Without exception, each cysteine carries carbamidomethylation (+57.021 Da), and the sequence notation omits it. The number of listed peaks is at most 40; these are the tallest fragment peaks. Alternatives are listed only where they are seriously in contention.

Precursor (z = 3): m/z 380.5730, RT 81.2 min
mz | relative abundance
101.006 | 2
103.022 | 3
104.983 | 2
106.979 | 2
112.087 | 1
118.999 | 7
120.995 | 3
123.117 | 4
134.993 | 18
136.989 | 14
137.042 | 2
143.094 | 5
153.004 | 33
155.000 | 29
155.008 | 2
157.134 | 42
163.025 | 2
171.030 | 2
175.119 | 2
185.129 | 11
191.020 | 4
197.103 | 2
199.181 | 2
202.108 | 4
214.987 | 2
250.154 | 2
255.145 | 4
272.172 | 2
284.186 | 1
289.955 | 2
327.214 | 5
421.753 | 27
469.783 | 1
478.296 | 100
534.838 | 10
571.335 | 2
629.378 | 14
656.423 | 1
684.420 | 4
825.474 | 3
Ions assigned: 112.087 Imm-R-NH3; 157.134 a2; 175.119 y1; 185.129 b2; 255.145 y2-NH3; 272.172 y2; 327.214 internal-LGR; 421.753 y7++; 469.783 y8-NH3++; 478.296 y8++; 534.838 y9++; 629.378 y5; 825.474 y7-NH3
Candidate sequences: {"ALLGRPFLPR": 0.99}
Mods: none; Chemical formula: C54H90N16O11; Monoisotopic mass: 1138.6975 Da; Cleavages seen: 6 of 9; Species: Homo sapiens; Precursor neutral mass: 1138.697 Da

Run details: The sample was sourced from Homo sapiens. Experimental condition: strain: U2OS; material: cells; extract: SUMO-modified peptides enriched; method: Q Exactive HF, unfractionated; fraction: unfractionated. Proteolytic enzyme: trypsin. Precursor fragmentation: HCD.